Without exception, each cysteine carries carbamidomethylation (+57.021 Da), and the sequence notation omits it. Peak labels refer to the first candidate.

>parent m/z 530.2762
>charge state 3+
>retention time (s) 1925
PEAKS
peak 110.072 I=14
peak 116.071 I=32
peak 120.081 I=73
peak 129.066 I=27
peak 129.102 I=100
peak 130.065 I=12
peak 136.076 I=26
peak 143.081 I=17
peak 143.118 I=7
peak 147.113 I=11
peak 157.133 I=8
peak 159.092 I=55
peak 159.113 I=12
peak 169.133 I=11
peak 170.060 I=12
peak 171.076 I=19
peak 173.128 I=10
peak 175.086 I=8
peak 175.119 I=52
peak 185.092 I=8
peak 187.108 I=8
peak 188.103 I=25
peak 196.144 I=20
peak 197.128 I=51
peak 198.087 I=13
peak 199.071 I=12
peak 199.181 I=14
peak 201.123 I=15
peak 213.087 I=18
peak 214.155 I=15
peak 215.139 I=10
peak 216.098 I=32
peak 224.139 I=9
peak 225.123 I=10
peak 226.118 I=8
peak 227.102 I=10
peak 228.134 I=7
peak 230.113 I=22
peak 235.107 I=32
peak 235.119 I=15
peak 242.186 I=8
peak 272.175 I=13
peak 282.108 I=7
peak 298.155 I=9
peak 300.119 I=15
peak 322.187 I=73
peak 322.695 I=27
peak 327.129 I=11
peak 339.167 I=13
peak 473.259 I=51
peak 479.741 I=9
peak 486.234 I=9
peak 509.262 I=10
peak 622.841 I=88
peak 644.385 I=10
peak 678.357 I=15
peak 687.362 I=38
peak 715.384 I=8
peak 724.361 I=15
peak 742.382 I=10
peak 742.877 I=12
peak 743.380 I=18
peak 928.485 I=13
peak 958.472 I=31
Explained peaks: y10++ = 622.841; W immonium = 159.092; y1 = 175.119; y8++ = 473.259; y11++ = 687.362; b2 = 216.098; y5++ = 322.695; a2 = 188.103; y11-H2O++ = 678.357; b2-H2O = 198.087; y8-NH3 = 928.485; b2-NH3 = 199.071; b3-H2O = 327.129; y6-NH3 = 742.382; y5 = 644.385
Proposed peptides:
1. NTEWLSVDEIARR (very likely)
Mods: none; Molecular formula: C68H109N21O23; Monoisotopic mass: 1587.8005 Da; Matched intensity: 33%; Backbone bonds with an ion: 5 of 12; From protein: UDP-N-acetylglucosamine 4,6-dehydratase (pseB, C7GBG7); Protein's organism: Roseburia intestinalis; Neutral mass: 1587.807 Da

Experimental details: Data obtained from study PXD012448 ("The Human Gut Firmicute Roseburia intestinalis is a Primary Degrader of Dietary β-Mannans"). Sample origin: Roseburia intestinalis L1-82. Sample conditions: strain: L1-82; genome: PRJNA30005; medium: YCFA with 0.5% glucose; time: mid-exponential phase. Protease used: trypsin. How were the spectra acquired? On Q Exactive, using HCD.